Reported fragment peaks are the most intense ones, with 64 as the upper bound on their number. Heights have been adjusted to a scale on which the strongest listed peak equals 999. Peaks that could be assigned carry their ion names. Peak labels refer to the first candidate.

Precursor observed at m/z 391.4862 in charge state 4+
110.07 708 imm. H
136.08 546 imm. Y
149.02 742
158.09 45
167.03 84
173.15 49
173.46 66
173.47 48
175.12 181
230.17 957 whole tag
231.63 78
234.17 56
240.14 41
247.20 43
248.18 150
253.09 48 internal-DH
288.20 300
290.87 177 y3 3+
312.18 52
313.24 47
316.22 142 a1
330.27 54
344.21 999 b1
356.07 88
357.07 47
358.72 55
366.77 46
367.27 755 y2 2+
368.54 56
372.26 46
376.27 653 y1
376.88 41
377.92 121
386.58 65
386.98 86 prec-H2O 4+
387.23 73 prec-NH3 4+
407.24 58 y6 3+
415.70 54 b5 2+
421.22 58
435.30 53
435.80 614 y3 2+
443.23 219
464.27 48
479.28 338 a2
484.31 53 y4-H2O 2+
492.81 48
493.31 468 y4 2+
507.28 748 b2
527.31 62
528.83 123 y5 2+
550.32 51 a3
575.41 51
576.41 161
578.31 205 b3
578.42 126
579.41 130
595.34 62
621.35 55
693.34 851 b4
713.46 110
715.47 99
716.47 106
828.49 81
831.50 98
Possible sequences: {"[TMT6plex]-NYADHK[TMT6plex]K[TMT6plex]": "99%"}
PTMs: a TMT 6/10/11-plex tag on the N-terminus, a TMT 6/10/11-plex tag on K6 and a TMT 6/10/11-plex tag on K7
Calculated mass: 1561.9185 Da
Mass error: -1.8 ppm
Share of listed intensity explained: 68%
Protein match: Putative GTP binding protein (CTHT_0061230, G0SF92)
Residues: 58-64
Species: Chaetomium thermophilum
Measured neutral mass: 1561.916 Da
Residues the ladder does not order: none

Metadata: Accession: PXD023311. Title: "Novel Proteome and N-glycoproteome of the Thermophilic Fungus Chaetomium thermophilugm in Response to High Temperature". Material from Thermochaetoides thermophila was analysed. Protein digestion was performed with trypsin. Tandem mass spectra were obtained on Q Exactive Plus by means of HCD fragmentation.